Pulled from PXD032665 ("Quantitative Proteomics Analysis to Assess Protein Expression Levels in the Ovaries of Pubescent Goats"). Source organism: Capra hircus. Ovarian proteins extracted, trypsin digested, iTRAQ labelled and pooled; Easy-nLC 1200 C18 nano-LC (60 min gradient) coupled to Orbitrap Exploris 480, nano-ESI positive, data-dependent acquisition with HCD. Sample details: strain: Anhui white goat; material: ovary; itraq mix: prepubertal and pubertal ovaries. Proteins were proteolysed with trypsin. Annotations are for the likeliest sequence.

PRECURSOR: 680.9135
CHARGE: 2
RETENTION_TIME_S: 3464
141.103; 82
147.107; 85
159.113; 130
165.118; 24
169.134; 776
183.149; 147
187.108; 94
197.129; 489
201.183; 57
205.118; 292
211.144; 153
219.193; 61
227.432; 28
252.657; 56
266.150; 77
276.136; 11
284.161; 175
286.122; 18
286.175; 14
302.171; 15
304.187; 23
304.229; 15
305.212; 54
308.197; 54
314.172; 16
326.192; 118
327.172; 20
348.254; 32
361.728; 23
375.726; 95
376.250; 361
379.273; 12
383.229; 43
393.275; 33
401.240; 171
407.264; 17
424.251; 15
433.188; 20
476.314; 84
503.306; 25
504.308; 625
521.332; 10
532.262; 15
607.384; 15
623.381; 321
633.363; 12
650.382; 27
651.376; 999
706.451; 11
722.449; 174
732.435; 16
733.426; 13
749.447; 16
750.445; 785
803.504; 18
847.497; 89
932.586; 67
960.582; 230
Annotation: 169.134 = VP-CO internal; 183.149 = PL-CO internal; 187.108 = y2-H2O; 197.129 = VP internal; 205.118 = y2; 211.144 = PL internal; 266.150 = PVS-H2O internal; 276.136 = QF internal; 284.161 = PVS internal; 286.175 = y3-H2O; 304.187 = y3; 305.212 = whole tag; 308.197 = PLP internal; 348.254 = a1; 376.250 = b1; 383.229 = y4-H2O; 401.240 = y4; 407.264 = VPLP internal; 476.314 = a2; 504.308 = b2; 623.381 = a3; 633.363 = b3-H2O; 651.376 = b3; 722.449 = a4; 732.435 = b4-H2O; 750.445 = b4; 847.497 = b5; 932.586 = a6; 960.582 = b6
Best candidate: (itraq8)-AQFVPLPVSV 0.99
Mods: an iTRAQ 8-plex tag on the N-terminus | Chemical formula: C58[13C]7H105N14[15N]O16 | Precursor mass error: +4.1 ppm | Bond coverage: 8 of 9 | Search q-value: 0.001 | Observed mass: 1359.812 Da | Peptide ends: one end was not made by the enzyme | Stretches of unproven order: S9-V10